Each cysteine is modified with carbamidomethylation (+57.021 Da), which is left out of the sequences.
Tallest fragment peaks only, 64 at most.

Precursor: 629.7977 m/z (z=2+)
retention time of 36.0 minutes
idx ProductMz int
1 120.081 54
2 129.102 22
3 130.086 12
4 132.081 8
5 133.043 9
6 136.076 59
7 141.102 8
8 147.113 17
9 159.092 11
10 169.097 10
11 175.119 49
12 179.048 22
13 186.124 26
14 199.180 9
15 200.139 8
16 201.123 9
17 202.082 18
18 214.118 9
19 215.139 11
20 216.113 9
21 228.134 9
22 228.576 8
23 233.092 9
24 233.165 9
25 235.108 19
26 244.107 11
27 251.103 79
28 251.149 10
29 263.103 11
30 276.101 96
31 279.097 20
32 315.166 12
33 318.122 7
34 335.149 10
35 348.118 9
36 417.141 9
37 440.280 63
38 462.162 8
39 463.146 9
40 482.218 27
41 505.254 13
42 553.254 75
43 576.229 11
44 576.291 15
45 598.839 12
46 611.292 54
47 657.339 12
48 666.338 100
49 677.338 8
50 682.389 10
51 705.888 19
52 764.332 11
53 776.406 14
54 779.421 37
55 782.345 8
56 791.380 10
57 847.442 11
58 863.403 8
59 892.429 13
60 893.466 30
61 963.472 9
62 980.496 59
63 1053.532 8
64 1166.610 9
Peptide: N(+0.98)YSNLLAFCR
Probability correct: 98%
Mods: deamidation on N1
Calculated mass: 1257.5812 Da
Neutral mass: 1257.581 Da
Fragment ions: {"120.081": "F immonium", "133.043": "C(cam) immonium", "136.076": "Y immonium", "175.119": "y1", "200.139": "int. NL-CO", "202.082": "int. SN", "228.134": "int. NL", "251.103": "a2", "279.097": "b2", "315.166": "int. SNL", "318.122": "y2-NH3", "335.149": "y2", "348.118": "b3-H2O", "462.162": "b4-H2O", "463.146": "b4-NH3", "482.218": "y3", "553.254": "y4", "576.229": "b5-NH3", "666.338": "y5", "779.421": "y6", "893.466": "y7", "963.472": "y8-NH3", "980.496": "y8"}

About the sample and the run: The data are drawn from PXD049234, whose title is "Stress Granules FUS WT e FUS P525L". Sample species: Homo sapiens. The sample was digested using trypsin. Spectra were acquired by HCD fragmentation; the instrument was Orbitrap Exploris 480.